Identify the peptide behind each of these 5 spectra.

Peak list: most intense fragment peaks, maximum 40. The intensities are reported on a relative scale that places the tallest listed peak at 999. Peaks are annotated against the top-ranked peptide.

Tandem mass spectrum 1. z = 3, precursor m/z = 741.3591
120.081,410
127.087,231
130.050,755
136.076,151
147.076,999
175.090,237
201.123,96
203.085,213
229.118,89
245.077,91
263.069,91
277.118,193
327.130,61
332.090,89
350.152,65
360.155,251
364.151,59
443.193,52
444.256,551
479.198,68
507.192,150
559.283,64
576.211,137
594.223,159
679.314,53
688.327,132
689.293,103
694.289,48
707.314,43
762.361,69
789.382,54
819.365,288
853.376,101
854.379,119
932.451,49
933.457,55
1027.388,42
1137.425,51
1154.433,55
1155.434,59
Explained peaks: 444.256 [y4] | 559.283 [y5] | 688.327 [y6] | 819.365 [y7] | 932.451 [y8] | 229.118 [b2] | 762.361 [b6] | 201.123 [a2] | 136.076 [Y immonium] | 933.457 [y8 M+1]
What it could be: {"EVLQEYIAGADTIMEDPATR": 0.90}
Mods: none
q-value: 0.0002
Observed mass: 2221.055 Da

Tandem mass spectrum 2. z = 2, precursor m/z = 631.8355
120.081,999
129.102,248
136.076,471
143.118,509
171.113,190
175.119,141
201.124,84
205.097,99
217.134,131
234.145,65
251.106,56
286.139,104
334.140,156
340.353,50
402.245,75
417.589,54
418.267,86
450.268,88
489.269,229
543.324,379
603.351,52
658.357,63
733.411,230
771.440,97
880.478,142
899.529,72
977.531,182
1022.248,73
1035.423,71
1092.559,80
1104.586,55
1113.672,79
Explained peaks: 234.145 [y2] | 418.267 [y4] | 733.411 [y7] | 880.478 [y8] | 977.531 [y9] | 489.269 [y9(2+)] | 1092.559 [y10] | 171.113 [b2] | 286.139 [b3] | 129.102 [y1-H2O] | 143.118 [a2] | 201.124 [int. SL] | 120.081 [F immonium]
What it could be: {"GIDPFSLDALSK": 0.85, "GIDPFSLDSLAK": 0.10}
Another sequence also explains some of the peaks.
Mods: none
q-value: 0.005
Observed mass: 1261.656 Da

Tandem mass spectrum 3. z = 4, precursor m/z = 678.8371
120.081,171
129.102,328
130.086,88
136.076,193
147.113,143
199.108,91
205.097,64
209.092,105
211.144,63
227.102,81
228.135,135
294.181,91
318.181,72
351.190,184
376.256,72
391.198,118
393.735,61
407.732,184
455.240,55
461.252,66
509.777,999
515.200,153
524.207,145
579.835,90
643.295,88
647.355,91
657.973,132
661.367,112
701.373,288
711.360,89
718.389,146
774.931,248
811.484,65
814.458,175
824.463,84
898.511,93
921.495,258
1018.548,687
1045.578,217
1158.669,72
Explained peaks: 147.113 [y1] | 376.256 [y3] | 811.484 [y7] | 898.511 [y8] | 1045.578 [y9] | 1158.669 [y10] | 579.835 [y10(2+)] | 661.367 [y11(2+)] | 718.389 [y12(2+)] | 774.931 [y13(2+)] | 824.463 [y14(2+)] | 129.102 [y1-H2O] | 130.086 [y1-NH3] | 524.207 [b9-H2O(2+)] | 391.198 [int. LNY] | 120.081 [F immonium] | 136.076 [Y immonium]
What it could be: {"EENKSDM[Oxidation]NTVLNYIFSHAQVTKK": 0.90}
Mods: oxidation on M7
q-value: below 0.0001
Observed mass: 2711.319 Da

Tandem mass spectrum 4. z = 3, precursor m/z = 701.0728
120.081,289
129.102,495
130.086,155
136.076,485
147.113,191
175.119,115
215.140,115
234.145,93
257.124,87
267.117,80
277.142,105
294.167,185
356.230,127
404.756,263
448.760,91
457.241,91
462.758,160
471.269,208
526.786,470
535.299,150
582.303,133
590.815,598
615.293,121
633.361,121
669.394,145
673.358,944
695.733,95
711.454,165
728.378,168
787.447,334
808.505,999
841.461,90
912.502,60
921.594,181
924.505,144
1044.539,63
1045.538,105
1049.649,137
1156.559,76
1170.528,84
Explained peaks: 175.119 [y1] | 711.454 [y6] | 356.230 [y6(2+)] | 808.505 [y7] | 404.756 [y7(2+)] | 921.594 [y8] | 1049.649 [y9] | 787.447 [b7] | 924.505 [b8] | 462.758 [b8(2+)] | 526.786 [b9(2+)] | 590.815 [b10(2+)] | 582.303 [b10-NH3(2+)] | 257.124 [int. QQ] | 120.081 [F immonium]
What it could be: {"RFVLVGDHQQLPPLVLNR": 0.90}
Mods: none
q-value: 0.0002
Observed mass: 2100.197 Da

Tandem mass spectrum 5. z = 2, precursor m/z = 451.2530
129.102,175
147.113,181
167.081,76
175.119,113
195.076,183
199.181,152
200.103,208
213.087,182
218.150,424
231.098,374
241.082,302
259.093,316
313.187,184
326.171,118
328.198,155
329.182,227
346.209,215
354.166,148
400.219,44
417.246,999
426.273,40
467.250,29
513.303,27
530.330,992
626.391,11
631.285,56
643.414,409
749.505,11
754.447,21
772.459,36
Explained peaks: 147.113 [y1] | 218.150 [y2] | 346.209 [y3] | 417.246 [y4] | 530.330 [y5] | 643.414 [y6] | 772.459 [y7] | 259.093 [b2] | 129.102 [y1-H2O] | 328.198 [y3-H2O] | 329.182 [y3-NH3] | 400.219 [y4-NH3] | 513.303 [y5-NH3] | 626.391 [y6-NH3] | 754.447 [y7-H2O] | 241.082 [b2-H2O] | 354.166 [b3-H2O] | 467.250 [b4-H2O] | 231.098 [a2] | 200.103 [int. AQ] | 313.187 [int. LAQ] | 426.273 [int. ILAQ]
What it could be: {"EEILAQAK": 0.99}
Mods: none
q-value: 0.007
Observed mass: 900.491 Da

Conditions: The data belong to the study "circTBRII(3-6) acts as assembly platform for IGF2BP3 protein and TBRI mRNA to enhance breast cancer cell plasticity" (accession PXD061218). The sample analysed here came from Homo sapiens. The study asks how a circular RNA from the TGF-β type II receptor gene, circTGFBR2(3-6), enhances TGF-β/SMAD signalling and EMT in breast cancer cells. To find its protein partners, MDA-MB-231 cell lysates were pulled down with a biotinylated probe against the circRNA back-splice junction or a LacZ control probe, and the captured proteins were identified by mass spectrometry. The deposited run is a single combined search result. Sample conditions: strain: MDA-MB-231; material: cell lysate; extract: RNA pull-down with biotinylated antisense probe, on-bead tryptic digest. The digesting enzyme was trypsin. Acquisition details: instrument Orbitrap Exploris 480, fragmentation HCD.